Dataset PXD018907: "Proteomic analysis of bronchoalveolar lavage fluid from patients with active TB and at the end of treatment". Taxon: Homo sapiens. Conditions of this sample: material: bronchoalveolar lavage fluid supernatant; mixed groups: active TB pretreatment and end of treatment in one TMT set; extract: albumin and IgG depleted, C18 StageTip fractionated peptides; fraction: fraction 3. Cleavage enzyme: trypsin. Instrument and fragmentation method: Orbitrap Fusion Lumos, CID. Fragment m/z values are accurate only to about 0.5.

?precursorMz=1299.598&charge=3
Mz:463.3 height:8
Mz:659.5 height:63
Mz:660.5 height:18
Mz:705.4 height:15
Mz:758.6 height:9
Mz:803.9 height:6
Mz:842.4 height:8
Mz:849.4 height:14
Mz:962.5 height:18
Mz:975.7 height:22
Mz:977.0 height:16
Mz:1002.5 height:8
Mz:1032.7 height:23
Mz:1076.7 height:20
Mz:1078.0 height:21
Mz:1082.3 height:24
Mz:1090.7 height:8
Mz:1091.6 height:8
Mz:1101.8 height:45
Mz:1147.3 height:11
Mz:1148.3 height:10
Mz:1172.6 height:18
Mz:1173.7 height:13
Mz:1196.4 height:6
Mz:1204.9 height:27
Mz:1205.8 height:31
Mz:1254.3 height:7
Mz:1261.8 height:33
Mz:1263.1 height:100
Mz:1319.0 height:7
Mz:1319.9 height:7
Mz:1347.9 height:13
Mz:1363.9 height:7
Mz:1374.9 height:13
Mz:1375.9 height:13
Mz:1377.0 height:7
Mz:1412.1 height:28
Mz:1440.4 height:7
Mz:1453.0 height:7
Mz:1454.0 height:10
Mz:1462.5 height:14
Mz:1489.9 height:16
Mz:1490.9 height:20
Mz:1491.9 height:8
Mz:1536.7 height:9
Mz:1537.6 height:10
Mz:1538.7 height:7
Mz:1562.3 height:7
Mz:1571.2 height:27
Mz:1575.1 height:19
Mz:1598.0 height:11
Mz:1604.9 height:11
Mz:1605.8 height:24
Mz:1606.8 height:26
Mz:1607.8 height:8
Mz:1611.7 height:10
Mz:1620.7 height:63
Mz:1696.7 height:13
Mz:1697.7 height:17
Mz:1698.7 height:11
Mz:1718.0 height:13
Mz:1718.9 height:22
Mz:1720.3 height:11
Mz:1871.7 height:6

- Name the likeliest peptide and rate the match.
  1. [+229.1629]-AC[+57.0215]EDHC[+57.0215]VAGC[+57.0215]FC[+57.0215]PEGTVLDDIGQTGC[+57.0215]VPVSK[+229.1629]	0.99

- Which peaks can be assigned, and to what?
  y4: 659.5
y10: 1261.8
b19^2+ or y9: 1204.9
y7: 975.7
y29^2+: 1718.9
y8: 1076.7
y4 13C: 660.5
b8: 1172.6
b12 13C: 1697.7
y12: 1489.9
b4: 705.4
y11: 1374.9
y11 13C: 1375.9
b12: 1696.7
b8 13C: 1173.7
y14 or b29^2+: 1718.0
b18^2+: 1147.3
y13: 1604.9
b11 13C: 1537.6
y5: 758.6
b11: 1536.7
y2: 463.3
b17^2+: 1090.7
b6: 1002.5
b5: 842.4
b21^2+: 1319.0

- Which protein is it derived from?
  Mucin-5AC (MUC5AC, P98088), residues 363 to 393.

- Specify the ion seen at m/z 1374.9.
  m/z 1374.9 = y11; the last 11 residues (IGQTGCVPVSK), charge 1+.

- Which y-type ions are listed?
  y2, y4, y5, y7, y8, y10, y11, y12, y13 and y29.

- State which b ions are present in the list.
  b4, b5, b6, b8, b11, b12, b17, b18 and b21.